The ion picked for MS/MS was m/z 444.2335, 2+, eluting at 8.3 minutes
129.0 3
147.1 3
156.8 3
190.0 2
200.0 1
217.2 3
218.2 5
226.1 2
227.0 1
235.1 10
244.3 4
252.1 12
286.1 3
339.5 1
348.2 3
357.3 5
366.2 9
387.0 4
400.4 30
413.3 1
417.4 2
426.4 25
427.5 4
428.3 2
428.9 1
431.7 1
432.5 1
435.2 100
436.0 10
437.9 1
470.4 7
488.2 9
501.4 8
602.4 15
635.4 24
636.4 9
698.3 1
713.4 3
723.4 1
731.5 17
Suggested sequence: GVETTPQR (0.99)
Modified residues: none
Theoretical neutral mass: 886.4508 Da
Mass error: +1.8 ppm
Intensity explained: 57%
Bond coverage: 4 of 7
Protein match: Dihydroxy-acid dehydratase (ilvD, A0ABY6HBK0)
Protein's organism: Acetobacterium wieringae
Observed mass: 886.452 Da
Fragment assignments:
- 435.2: precursor-H2O++
- 400.4: y3
- 731.5: y6
- 602.4: y5
- 366.2: y6++
- 488.2: b5
- 501.4: y4
- 470.4: b5-H2O
- 129.0: a2

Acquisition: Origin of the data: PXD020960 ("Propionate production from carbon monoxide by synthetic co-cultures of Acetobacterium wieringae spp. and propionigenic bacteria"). Species in the dataset: Acetobacterium wieringae and Anaerotignum neopropionicum DSM 3847. Conditions of this sample: strain: Acetobacterium wieringae strain JM + Anaerotignum neopropionicum DSM 3847; material: cell pellet; treatment: carbon monoxide with 20 mM acetate; medium: basal medium with 1 mM formate, 0.1 g/L yeast extract, 20 mM acetate, CO/N2/CO2 (50:30:20) headspace; time: day 4; extract: SDS lysate, in-gel trypsin digest; fraction: gel slice 2. The enzyme used for digestion was trypsin. Fragmentation: CID; instrument: LTQ Orbitrap. The fragment scans are low resolution (about ±0.5 m/z).